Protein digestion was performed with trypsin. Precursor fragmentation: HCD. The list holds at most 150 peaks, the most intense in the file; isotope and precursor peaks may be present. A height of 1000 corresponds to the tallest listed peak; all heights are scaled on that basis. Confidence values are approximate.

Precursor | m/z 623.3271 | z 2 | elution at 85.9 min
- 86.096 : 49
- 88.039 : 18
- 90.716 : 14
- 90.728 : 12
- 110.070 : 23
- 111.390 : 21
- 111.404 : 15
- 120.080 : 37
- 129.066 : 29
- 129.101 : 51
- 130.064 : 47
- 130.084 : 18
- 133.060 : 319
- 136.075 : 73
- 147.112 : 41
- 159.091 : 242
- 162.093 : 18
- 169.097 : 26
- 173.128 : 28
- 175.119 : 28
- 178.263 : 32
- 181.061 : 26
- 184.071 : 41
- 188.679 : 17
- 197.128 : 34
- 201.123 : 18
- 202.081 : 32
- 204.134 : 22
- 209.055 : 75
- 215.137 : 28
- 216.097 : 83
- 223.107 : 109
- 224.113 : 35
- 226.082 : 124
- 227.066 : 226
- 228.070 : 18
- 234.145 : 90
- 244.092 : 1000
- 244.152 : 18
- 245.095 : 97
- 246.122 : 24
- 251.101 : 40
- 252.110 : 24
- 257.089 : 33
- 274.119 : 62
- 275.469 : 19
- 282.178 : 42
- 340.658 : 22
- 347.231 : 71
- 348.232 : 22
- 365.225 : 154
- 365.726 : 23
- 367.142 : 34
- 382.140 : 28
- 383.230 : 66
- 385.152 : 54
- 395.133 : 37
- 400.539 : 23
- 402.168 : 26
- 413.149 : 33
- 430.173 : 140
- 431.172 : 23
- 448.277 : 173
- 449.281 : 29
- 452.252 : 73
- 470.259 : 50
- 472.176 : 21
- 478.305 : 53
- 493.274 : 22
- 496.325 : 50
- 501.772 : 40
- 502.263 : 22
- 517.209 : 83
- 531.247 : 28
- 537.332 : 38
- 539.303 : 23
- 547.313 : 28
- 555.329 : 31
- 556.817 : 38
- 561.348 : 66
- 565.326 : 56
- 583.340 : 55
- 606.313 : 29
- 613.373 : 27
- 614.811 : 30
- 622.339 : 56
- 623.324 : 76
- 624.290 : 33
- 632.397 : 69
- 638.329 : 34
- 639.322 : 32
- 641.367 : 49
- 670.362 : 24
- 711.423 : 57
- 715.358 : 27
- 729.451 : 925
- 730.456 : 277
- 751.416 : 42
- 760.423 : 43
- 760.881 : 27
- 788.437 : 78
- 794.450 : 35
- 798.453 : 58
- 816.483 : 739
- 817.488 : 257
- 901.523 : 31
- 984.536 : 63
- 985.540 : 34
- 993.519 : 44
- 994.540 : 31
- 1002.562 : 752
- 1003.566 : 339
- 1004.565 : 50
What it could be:
1. DQWSPALTLSK (prob. 0.99)
Chemical formula: C56H88N14O18
Monoisotopic mass: 1244.6401 Da
Precursor error: -0.4 ppm
Ion assignments: 244.092 -> b2, 729.451 -> y7, 1002.562 -> y9, 816.483 -> y8, 1003.566 -> y9 13C, 730.456 -> y7 13C, 817.488 -> y8 13C, 159.091 -> immonium W, 227.066 -> b2-NH3, 448.277 -> y4, 365.225 -> y7^2, 430.173 -> b3, 226.082 -> b2-H2O, 245.095 -> b2 13C, 234.145 -> y2, 517.209 -> b4, 216.097 -> a2, 623.324 -> precursor^2, 347.231 -> y3, 632.397 -> y6, 383.230 -> int(PALT), 274.119 -> int(WS), 129.101 -> y1-H2O, 1004.565 -> y9 13C2, 86.096 -> immonium L/I, 147.112 -> y1, 197.128 -> int(LT-H2O), 413.149 -> b3-NH3, 614.811 -> precursor-NH3^2, 449.281 -> y4 13C, 173.128 -> int(LS-CO), 215.137 -> int(LT), 169.097 -> int(PA), 246.122 -> int(WS-CO), 365.726 -> y7^2 13C, 493.274 -> y9-NH3^2, 348.232 -> y3 13C, 201.123 -> int(LS), 88.039 -> a1, 228.070 -> b2-NH3 13C, 130.084 -> y1-NH3